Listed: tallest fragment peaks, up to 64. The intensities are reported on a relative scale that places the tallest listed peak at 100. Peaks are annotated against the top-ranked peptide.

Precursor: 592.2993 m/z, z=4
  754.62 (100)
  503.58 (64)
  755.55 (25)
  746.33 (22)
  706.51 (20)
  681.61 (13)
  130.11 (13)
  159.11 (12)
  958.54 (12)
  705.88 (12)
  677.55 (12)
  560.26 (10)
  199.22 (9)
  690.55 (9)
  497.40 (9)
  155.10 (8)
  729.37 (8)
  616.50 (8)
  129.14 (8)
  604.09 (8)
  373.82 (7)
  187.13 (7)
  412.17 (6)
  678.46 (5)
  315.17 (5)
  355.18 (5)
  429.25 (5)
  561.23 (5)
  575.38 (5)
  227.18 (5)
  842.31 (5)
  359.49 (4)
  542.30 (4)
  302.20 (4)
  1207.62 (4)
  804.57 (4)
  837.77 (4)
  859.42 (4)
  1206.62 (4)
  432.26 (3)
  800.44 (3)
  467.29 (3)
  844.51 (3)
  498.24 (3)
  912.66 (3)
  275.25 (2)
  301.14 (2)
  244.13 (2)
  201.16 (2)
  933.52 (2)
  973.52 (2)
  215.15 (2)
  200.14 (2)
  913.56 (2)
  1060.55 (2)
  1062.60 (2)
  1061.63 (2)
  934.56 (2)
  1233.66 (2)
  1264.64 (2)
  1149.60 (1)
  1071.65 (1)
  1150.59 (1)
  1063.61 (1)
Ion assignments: y2 275.25; y6 804.57; y7 933.52; y7(2+) 467.29; y8 1062.60; y9 1149.60; y9(2+) 575.38; y10 1206.62; y10(2+) 604.09; y11(2+) 677.55; y12(2+) 705.88; y13(2+) 754.62; y13(3+) 503.58; b2 315.17; b3 429.25; b4 560.26; b5 746.33; b6 859.42; y1-18 129.14; y1-17 130.11; y13-18(3+) 497.40; b3-17 412.17; b4-18 542.30; b5-17 729.37; b6-17 842.31; imm W 159.11; y7 isotope 934.56; y8 isotope 1063.61; y9 isotope 1150.59
Candidate sequences:
1. QWNMWIPGFGSEEIRPYKK (confidence 99%)
Monoisotopic mass: 2365.1678 Da; Bond coverage: 13 of 18; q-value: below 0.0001; Protein: Transcription initiation factor TFIID subunit 12 (Taf12, Q8VE65); Position in protein: 123-141; Organism: Mus musculus; Order taken from the database: Q1-W2, I14-Y17

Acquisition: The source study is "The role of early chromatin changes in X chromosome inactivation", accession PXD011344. Taxonomy: Mus musculus. The study examines the order of chromatin and transcription changes during X chromosome loss of activity, induced by doxycycline-driven Xist expression in female mouse embryonic stem cells. To find HDAC3 interaction partners, anti-FLAG immunoprecipitations from endogenously 3xFLAG-tagged HDAC3 cells were compared with untagged parental cells by label-free mass spectrometry, in five replicates each. Recorded for this sample: strain: TX1072 female embryonic stem cell line or derived clone; material: embryonic stem cell nuclear extract; extract: anti-FLAG immunoprecipitation, on-bead digest. Proteolysis was carried out with trypsin. Spectra were acquired by HCD fragmentation; the instrument was Orbitrap Fusion. Fragment tolerance: 0.5 m/z.